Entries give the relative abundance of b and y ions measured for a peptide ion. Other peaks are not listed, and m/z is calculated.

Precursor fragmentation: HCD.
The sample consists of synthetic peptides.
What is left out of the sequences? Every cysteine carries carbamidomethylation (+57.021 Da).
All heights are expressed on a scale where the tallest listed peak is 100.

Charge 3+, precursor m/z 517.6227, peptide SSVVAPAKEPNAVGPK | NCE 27
147.113 9 y1
175.071 12 b2
274.140 14 b3
341.698 3 y7(2+)
373.208 8 b4
470.267 5 y9(2+)
505.785 3 y10(2+)
554.311 100 y11(2+)
589.830 79 y12(2+)
639.364 63 y13(2+)
654.351 3 b14(2+)
682.388 12 y7
688.898 24 y14(2+)
732.414 5 y15(2+)
811.431 7 y8
939.526 4 y9

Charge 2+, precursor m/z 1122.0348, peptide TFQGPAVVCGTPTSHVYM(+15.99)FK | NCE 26
249.123 9 b2
294.181 8 y2
441.217 9 y3
604.280 33 y4
701.362 63 b7
800.430 39 b8
840.407 10 y6
905.437 77 y16(2+)
933.948 100 y17(2+)
997.977 68 y18(2+)
1048.982 11 b19(2+)
1118.530 24 b11
1125.540 74 y9
1226.587 9 y10
1283.609 27 y11
1443.640 59 y12
1542.708 40 y13

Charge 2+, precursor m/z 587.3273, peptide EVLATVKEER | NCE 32
175.119 23 y1
229.118 53 b2
304.162 15 y2
330.687 3 y5(2+)
342.202 17 b3
381.211 16 y6(2+)
413.239 5 b4
416.730 28 y7(2+)
433.204 14 y3
473.272 51 y8(2+)
514.287 4 b5
522.806 8 y9(2+)
561.299 46 y4
660.367 41 y5
761.415 88 y6
832.452 100 y7
870.493 1 b8
945.536 78 y8
999.536 2 b9
1044.605 1 y9

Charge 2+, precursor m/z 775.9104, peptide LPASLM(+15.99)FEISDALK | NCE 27
147.113 3 y1
211.144 5 b2
260.197 2 y2
282.181 4 b3
331.234 3 y3
369.213 3 b4
446.261 1 y4
482.297 2 b5
533.293 3 y5
535.265 1 y9(2+)
591.807 1 y10(2+)
629.333 2 b6
635.323 1 y11(2+)
646.377 2 y6
670.842 1 y12(2+)
719.368 33 y13(2+)
775.420 5 y7
776.401 100 b7
905.444 2 b8
922.488 6 y8
1018.528 1 b9
1069.523 6 y9
1105.560 1 b10
1182.608 2 y10
1220.587 2 b11
1269.640 5 y11
1291.624 2 b12
1340.677 5 y12
1404.708 1 b13
1437.729 1 y13

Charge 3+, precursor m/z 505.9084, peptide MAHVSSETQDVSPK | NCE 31
147.113 52 y1
244.166 61 y2
331.198 59 y3
340.144 39 b3
422.187 9 b8(2+)
430.266 32 y4
439.212 42 b4
526.244 11 b5
545.293 100 y5
588.791 13 y11(2+)
613.276 15 b6
657.320 10 y12(2+)
673.352 49 y6
685.306 11 b13(2+)
742.319 36 b7
774.399 16 y7
843.367 10 b8

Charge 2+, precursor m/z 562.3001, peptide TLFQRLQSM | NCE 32
150.058 20 y1
215.139 26 b2
237.090 15 y2
362.207 2 b3
455.234 3 y7(2+)
634.334 10 y5
646.367 7 b5
759.451 4 b6
762.393 27 y6
887.510 14 b7
909.461 100 y7
1022.545 3 y8

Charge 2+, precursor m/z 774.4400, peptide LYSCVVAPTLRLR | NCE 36
175.119 100 y1
277.155 66 b2
288.203 25 y2
364.187 15 b3
378.248 9 y6(2+)
413.767 30 y7(2+)
463.301 11 y8(2+)
592.850 27 y10(2+)
636.366 53 y11(2+)
717.898 36 y12(2+)
755.489 75 y6
826.526 46 y7
925.594 64 y8
1024.663 16 y9
1271.725 28 y11